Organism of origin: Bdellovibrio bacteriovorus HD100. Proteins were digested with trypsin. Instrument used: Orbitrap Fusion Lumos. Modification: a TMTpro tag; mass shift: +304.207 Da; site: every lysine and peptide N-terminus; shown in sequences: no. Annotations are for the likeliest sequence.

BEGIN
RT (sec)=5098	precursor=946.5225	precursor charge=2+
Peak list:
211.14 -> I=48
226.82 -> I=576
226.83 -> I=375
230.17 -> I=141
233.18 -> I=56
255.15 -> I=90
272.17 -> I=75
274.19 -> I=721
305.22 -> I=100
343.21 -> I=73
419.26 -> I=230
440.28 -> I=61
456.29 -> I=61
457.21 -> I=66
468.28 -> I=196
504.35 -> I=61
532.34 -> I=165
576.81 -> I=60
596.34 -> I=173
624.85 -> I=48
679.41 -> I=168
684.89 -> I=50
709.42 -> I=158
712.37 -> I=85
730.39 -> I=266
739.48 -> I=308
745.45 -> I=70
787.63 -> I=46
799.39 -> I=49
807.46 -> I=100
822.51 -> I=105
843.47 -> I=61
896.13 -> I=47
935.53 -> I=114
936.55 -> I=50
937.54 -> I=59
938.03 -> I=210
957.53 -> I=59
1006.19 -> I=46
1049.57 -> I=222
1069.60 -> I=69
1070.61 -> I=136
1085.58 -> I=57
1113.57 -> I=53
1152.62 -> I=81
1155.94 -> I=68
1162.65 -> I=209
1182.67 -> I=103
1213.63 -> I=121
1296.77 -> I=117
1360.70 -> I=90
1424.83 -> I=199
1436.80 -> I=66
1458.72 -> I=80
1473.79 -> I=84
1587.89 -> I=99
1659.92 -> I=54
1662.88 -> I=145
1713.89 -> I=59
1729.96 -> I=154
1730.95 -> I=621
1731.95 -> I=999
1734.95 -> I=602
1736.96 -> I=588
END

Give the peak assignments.
y2 274.19
y6 730.39
b1 419.26
b6 1049.57
b7 1162.65
b3 679.41
b2 532.34
y10 1213.63
b5 935.53
whole tag 305.22
b4 807.46
y11 1360.70
y12 1473.79
internal PLMD 457.21
a2 504.35
y7 843.47
y8 957.53
y9 1085.58

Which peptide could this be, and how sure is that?
NLFQQNIPLMDVR 99%
Further peaks fit a co-eluting peptide: YQLLNTDLVAIAPR (2+, m/z 946.05): y2 272.17, y3 343.21, y4 456.29, b2 596.34, b3 709.42, y7 739.48, b4 822.51, b5 936.55, y10 1069.60, b7 1152.62